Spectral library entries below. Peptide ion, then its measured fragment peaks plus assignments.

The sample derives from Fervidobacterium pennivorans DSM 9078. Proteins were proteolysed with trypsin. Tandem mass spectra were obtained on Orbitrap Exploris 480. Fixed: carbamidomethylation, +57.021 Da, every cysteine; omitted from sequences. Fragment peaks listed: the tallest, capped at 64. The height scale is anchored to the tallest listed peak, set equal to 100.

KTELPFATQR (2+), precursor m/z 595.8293
120.0808 14 imm(F)
129.1022 95
130.0866 4
133.0609 4
136.0756 28
147.1125 7
151.0869 3
157.1335 3
173.1287 3
175.1187 18 y_1
183.1491 3
185.1286 5
187.1449 2
195.1130 3
197.1282 3
197.1645 7
201.1238 3
212.1391 4 b_2-H2O
213.1231 4 b_2-NH3
215.1393 3 internal EL-CO
219.1503 4
226.5316 2
226.5626 8
230.1498 4 b_2
231.0971 8 internal TE
240.1340 3
243.1346 4 internal EL
247.1449 5
249.1592 14
258.1429 2
277.1548 3
297.1568 3
315.1661 3
323.1706 3
334.1795 2
341.1835 2 b_3-H2O
342.1649 3 b_3-NH3
344.1829 5 internal TEL
359.1918 4 b_3
360.1956 6 y_6^2+
428.2486 3
444.2830 8 a_4
454.2671 3 b_4-H2O
472.2774 8 b_4
475.2609 4 y_4
568.2925 3
578.2777 2
586.8257 4 parent-H2O^2+
587.3248 6 parent-H2O^2+ iso1
587.8025 3
622.3323 5 y_5
702.3538 6 y_6-NH3
719.3828 100 y_6
755.3071 3
832.4647 23 y_7
911.3957 5
912.4045 12
934.4634 4
943.4963 2 y_8-H2O
961.5081 30 y_8
1018.5308 2
1044.5356 6
1062.5564 40 y_9
1072.5482 3
Chance of being right: 99%

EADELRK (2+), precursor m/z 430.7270
127.0503 9
129.1022 100 y_1-H2O
130.0864 11 y_1-NH3
147.1128 26 y_1
155.0815 63
158.0927 7
159.0769 6 internal AD-CO
173.0562 11
173.0920 50 a_2
175.1191 43
183.0762 34 b_2-H2O
185.1291 6
187.0709 8 internal AD
195.1123 18
201.0872 7 b_2
204.1345 7
209.0923 8
213.1232 12
217.0816 7 internal DE-CO
218.1505 5
226.1189 10
226.5316 5
226.5628 21
240.1348 5
244.1293 20
245.0771 16 internal DE
264.1690 30 y_4-H2O^2+
271.1782 8
273.1738 15 y_4^2+
274.1043 6
286.1870 5 y_2-NH3
288.2029 15
298.1029 14 b_3-H2O
302.0985 30
303.2136 22 y_2
309.1554 5
330.6882 23 y_5^2+
341.1921 5
355.1612 5
360.0287 6
366.2083 19 y_6^2+
367.1609 21
385.1738 8
402.1986 12
412.1828 16
412.2578 8
412.7181 6
413.1729 7
413.2517 8
415.1758 9
416.2979 46 y_3
417.2451 8
421.7218 86 parent-H2O^2+
527.3311 17 y_4-H2O
528.3207 8
532.2725 18
545.3409 41 y_4
618.3362 7
642.3564 8 y_5-H2O
643.3470 7 y_5-NH3
660.3668 68 y_5
714.3398 11 b_6
731.4024 17 y_6
732.3936 8
Chance of being right: 99%